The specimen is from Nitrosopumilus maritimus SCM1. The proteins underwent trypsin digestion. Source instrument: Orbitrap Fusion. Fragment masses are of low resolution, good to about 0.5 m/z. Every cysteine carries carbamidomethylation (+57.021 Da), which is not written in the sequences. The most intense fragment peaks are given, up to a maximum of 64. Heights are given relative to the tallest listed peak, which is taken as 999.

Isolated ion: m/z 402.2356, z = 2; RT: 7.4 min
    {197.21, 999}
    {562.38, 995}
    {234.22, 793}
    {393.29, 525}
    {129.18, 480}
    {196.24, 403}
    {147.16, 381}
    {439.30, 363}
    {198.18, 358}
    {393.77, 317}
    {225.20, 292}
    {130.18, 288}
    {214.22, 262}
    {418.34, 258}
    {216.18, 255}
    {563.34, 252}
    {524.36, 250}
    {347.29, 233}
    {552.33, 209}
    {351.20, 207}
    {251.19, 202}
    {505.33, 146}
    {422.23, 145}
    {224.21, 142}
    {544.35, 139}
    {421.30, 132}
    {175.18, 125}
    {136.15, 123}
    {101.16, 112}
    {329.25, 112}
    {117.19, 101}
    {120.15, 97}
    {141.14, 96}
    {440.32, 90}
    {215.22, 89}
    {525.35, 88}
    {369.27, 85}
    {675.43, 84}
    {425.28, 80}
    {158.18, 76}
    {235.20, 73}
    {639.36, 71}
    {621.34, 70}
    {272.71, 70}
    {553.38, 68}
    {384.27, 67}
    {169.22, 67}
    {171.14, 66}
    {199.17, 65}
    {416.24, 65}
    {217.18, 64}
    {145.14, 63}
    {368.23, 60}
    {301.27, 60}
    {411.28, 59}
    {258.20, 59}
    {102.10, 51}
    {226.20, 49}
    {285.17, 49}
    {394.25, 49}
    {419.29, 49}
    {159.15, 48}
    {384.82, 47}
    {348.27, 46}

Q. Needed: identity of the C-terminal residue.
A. The residue is lysine (K).

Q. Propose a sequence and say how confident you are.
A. QLGSALSK [secure]

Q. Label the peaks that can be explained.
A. 147.16 is y1; 234.22 is y2; 347.29 is y3; 418.34 is y4; 505.33 is y5; 562.38 is y6; 675.43 is y7; 129.18 is y1-H2O; 216.18 is y2-H2O; 544.35 is y6-H2O; 224.21 is b2-H2O; 225.20 is b2-NH3; 368.23 is b4-H2O; 369.27 is b4-NH3; 439.30 is b5-H2O; 552.33 is b6-H2O; 639.36 is b7-H2O; 101.16 is a1; 214.22 is a2; 329.25 is y3-H2O or y7-H2O^2+; 393.29 is parent-H2O^2+; 419.29 is y4 iso1; 440.32 is b5-H2O iso1; 563.34 is y6 iso1

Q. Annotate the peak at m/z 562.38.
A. Assignment for m/z 562.38: y6, i.e. the last 6 residues (GSALSK), charge 1+.

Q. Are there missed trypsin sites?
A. No site was missed.

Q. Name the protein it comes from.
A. Large ribosomal subunit protein uL24 (rpl24, A9A5I4), residues 22 to 29.

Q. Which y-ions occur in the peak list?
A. y1, y2, y3, y4, y5, y6 and y7.